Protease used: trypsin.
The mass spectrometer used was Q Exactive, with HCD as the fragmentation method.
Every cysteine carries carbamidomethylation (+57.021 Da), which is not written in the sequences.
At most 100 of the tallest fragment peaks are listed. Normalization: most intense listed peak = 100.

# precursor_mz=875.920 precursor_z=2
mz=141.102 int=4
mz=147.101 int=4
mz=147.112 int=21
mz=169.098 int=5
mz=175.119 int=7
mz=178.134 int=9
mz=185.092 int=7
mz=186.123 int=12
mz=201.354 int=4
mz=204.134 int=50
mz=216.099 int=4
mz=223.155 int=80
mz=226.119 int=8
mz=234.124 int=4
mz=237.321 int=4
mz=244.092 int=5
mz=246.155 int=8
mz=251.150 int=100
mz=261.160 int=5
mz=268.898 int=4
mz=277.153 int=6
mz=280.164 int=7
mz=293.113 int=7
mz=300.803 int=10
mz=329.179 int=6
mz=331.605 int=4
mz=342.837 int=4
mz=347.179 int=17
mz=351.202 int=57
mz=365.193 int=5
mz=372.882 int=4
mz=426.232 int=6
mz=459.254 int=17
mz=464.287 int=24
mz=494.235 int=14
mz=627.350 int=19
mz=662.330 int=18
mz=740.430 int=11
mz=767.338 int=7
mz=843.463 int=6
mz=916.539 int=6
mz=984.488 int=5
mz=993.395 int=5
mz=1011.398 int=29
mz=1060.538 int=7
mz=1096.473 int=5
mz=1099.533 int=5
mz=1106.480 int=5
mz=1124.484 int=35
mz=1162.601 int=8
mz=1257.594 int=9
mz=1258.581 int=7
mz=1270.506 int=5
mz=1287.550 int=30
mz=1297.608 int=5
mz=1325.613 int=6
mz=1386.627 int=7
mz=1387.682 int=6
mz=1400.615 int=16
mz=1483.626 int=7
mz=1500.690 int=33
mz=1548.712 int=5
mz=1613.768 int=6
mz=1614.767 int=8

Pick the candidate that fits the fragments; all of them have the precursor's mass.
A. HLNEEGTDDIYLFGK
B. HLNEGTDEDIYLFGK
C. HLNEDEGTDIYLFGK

Selected: B, HLNEGTDEDIYLFGK. Count the b and y ions that match: 17 for A, 19 for B and 17 for C.

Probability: 99%
Ion assignments: 147.112 is y1 | 186.123 is y2-H2O | 204.134 is y2 | 216.099 is internal NE-CO | 223.155 is a2 | 244.092 is internal NE | 251.150 is b2 | 261.160 is internal LF | 277.153 is internal IY | 347.179 is b3-H2O | 351.202 is y3 | 365.193 is b3 | 464.287 is y4 | 494.235 is b4 | 627.350 is y5 | 740.430 is y6 | 767.338 is b7 | 993.395 is b9-H2O | 1011.398 is b9 | 1099.533 is y9 | 1106.480 is b10-H2O | 1124.484 is b10 | 1257.594 is y11 | 1270.506 is b11-NH3 | 1287.550 is b11 | 1386.627 is y12 | 1400.615 is b12 | 1500.690 is y13 | 1613.768 is y14 | 1614.767 is y14 M+1